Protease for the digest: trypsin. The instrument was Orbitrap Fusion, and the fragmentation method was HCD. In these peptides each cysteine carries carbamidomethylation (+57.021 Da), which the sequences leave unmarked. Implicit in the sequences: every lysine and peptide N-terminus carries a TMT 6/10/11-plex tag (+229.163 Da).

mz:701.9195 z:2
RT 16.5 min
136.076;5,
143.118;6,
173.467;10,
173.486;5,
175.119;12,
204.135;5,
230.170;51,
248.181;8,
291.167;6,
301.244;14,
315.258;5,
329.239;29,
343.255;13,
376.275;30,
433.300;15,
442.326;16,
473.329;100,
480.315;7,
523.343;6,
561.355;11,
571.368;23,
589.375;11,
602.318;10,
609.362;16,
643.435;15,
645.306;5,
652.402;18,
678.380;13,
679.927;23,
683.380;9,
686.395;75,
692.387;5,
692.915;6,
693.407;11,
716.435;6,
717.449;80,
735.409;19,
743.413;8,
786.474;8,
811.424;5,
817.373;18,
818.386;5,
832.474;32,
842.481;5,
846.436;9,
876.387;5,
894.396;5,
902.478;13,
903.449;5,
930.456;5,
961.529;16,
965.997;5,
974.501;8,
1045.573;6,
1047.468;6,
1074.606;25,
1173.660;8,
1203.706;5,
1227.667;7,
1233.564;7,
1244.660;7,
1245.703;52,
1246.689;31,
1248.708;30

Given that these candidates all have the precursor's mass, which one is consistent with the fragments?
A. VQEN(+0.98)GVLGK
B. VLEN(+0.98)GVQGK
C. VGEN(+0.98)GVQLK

VLEN(+0.98)GVQGK (B).

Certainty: 0.99
Peaks accounted for: 230.170 [intact tag] | 301.244 [a1] | 329.239 [b1] | 376.275 [y1] | 433.300 [y2] | 442.326 [b2] | 561.355 [y3] | 571.368 [b3] | 686.395 [b4] | 692.915 [parent-H2O^2] | 693.407 [parent-NH3^2] | 717.449 [y5] | 743.413 [b5] | 832.474 [y6] | 842.481 [b6] | 961.529 [y7] | 1074.606 [y8]